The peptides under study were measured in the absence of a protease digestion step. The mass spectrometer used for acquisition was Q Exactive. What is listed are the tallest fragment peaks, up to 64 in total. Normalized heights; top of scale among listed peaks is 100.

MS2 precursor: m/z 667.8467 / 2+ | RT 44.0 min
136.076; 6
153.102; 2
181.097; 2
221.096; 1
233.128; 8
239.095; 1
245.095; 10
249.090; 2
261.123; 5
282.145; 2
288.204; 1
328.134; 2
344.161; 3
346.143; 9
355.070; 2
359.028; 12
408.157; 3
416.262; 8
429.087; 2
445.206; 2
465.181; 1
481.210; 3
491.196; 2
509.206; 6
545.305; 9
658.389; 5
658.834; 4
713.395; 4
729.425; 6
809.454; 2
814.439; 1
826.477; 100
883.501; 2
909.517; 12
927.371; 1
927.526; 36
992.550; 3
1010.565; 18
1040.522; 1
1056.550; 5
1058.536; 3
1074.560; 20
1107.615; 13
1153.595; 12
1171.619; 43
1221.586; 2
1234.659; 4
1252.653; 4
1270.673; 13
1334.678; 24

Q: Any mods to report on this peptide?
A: Yes. Mods: oxidation on M3.

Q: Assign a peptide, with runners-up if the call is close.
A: YPM[+15.9949]TPAIEQRL - 99%

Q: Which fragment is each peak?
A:
136.076	Imm-Y
221.096	int. M[+15.9949]T-CO
233.128	a2
245.095	int. PM[+15.9949]
249.090	int. M[+15.9949]T
261.123	b2
288.204	y2
328.134	int. PM[+15.9949]T-H2O
344.161	b3-CH4SO
346.143	int. PM[+15.9949]T
408.157	b3
416.262	y3
445.206	b4-CH4SO
481.210	a4
491.196	b4-H2O
509.206	b4
545.305	y4
658.389	y5
658.834	precursor-H2O^2
729.425	y6
809.454	y7-NH3
826.477	y7
909.517	y8-H2O
927.526	y8
1010.565	y9-CH4SO
1056.550	y9-H2O
1074.560	y9
1107.615	y10-CH4SO
1153.595	y10-H2O
1171.619	y10
1334.678	precursor

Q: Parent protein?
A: DDB1- and CUL4-associated factor 1 (DCAF1, Q9Y4B6), residues 319 to 329.

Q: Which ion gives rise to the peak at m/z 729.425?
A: Peak at m/z 729.425, assigned y6: the last 6 residues (AIEQRL), charge 1+.

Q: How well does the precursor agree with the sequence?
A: The calculated value is m/z 667.8423, and the resulting error is +6.6 ppm.